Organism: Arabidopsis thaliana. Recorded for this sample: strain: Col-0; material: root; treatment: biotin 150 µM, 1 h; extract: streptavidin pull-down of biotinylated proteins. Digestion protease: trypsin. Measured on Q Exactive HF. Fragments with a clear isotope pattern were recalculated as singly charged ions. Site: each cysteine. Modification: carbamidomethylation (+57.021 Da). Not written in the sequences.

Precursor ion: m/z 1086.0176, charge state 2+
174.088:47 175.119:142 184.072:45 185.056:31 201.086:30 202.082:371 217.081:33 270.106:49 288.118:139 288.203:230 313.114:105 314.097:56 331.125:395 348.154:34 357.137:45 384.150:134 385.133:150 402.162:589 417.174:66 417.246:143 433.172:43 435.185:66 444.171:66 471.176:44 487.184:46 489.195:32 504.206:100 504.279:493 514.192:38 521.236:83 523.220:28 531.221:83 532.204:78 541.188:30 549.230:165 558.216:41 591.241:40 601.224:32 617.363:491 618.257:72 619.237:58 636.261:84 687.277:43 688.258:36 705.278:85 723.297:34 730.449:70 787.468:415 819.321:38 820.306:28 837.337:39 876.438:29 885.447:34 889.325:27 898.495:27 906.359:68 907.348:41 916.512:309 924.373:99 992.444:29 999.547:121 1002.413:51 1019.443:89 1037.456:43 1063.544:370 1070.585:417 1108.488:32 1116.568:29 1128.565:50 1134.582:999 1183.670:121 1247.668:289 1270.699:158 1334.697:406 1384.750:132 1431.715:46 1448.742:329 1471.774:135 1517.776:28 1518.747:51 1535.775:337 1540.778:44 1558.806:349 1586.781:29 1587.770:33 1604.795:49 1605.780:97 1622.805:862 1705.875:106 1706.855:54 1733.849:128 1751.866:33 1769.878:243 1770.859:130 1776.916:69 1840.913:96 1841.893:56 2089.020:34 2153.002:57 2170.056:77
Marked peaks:
175.119: y1
288.203: y2
417.246: y3
504.279: y4
617.363: y5
730.449: y6
787.468: y7
916.512: y8
1063.544: y9
1134.582: y10
1247.668: y11
1334.697: y12
1448.742: y13
1535.775: y14
1622.805: y15
1769.878: y16
885.447: y16^2
1840.913: y17
202.082: b2
331.125: b3
402.162: b4
549.230: b5
636.261: b6
723.297: b7
837.337: b8
924.373: b9
1037.456: b10
1108.488: b11
898.495: y8-H2O
999.547: y9-CH4SO
1070.585: y10-CH4SO
1116.568: y10-H2O
1183.670: y11-CH4SO
1270.699: y12-CH4SO
1384.750: y13-CH4SO
1431.715: y13-NH3
1471.774: y14-CH4SO
1517.776: y14-H2O
1518.747: y14-NH3
1558.806: y15-CH4SO
1604.795: y15-H2O
1605.780: y15-NH3
1705.875: y16-CH4SO
1751.866: y16-H2O
876.438: y16-H2O^2
1776.916: y17-CH4SO
184.072: b2-H2O
185.056: b2-NH3
313.114: b3-H2O
314.097: b3-NH3
384.150: b4-H2O
385.133: b4-NH3
531.221: b5-H2O
532.204: b5-NH3
618.257: b6-H2O
619.237: b6-NH3
705.278: b7-H2O
819.321: b8-H2O
820.306: b8-NH3
906.359: b9-H2O
907.348: b9-NH3
1019.443: b10-H2O
174.088: a2
521.236: a5
201.086: int. EA
217.081: int. SE
270.106: int. SEA-H2O
288.118: int. SEA
348.154: int. EAF
435.185: int. SEAF
What it could be:
1) NSEAFSSNSIAM(ox)EGILSELR (0.99)
Modifications: oxidation on M12; Elemental formula: C90H147N25O35S; Theoretical neutral mass: 2170.0212 Da; Mass error: -0.3 ppm; Share of listed intensity explained: 88%; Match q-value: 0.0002; Residues whose order the peaks leave open: N1-S2